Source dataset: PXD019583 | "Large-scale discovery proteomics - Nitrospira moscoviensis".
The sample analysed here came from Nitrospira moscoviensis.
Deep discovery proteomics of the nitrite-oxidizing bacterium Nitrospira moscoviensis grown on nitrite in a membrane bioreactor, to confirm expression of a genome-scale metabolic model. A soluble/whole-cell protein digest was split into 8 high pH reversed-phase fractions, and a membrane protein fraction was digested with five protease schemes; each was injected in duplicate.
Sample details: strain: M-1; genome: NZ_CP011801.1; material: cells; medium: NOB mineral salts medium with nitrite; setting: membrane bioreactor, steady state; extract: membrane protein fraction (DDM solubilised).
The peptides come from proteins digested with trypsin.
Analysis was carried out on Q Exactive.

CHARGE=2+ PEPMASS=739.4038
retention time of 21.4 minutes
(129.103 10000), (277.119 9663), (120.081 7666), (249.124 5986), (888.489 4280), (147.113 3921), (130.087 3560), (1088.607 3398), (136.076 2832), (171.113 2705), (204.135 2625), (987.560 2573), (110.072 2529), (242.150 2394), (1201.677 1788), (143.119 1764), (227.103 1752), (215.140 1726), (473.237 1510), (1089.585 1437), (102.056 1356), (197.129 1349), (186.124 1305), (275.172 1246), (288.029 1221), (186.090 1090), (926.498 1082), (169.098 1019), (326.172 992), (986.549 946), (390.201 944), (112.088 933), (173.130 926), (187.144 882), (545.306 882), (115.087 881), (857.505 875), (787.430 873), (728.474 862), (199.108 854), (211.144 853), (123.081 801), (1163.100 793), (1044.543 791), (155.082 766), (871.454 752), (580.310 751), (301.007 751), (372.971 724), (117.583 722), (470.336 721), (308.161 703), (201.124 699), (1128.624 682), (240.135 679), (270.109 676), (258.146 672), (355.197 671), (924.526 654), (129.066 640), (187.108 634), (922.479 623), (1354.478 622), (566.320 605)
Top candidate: FELTVTVREQAGK (prob. 99%)
Modifications: none; Elemental formula: C65H108N18O21; Theoretical neutral mass: 1476.7936 Da; Error: -0.4 ppm; Share of listed intensity explained: 61%; Species: Nitrospira moscoviensis; Neutral mass: 1476.793 Da; Order not shown by the fragments: F1-E2, T6-Q10
Fragment ions: 102.056 immonium E; 112.088 immonium R-NH3; 120.081 immonium F; 129.066 int(AG); 129.103 y1-H2O+; 130.087 y1-NH3+; 147.113 y1+; 173.130 int(TV-CO); 186.124 y2-H2O+; 187.108 y2-NH3+; 187.144 int(LT-CO); 197.129 int(LT-H2O); 201.124 int(TV); 204.135 y2+; 215.140 int(LT); 249.124 a2+; 258.146 y3-NH3+; 275.172 y3+; 277.119 b2+; 390.201 b3+; 473.237 b4-H2O+; 888.489 y8+; 987.560 y9+; 1088.607 y10+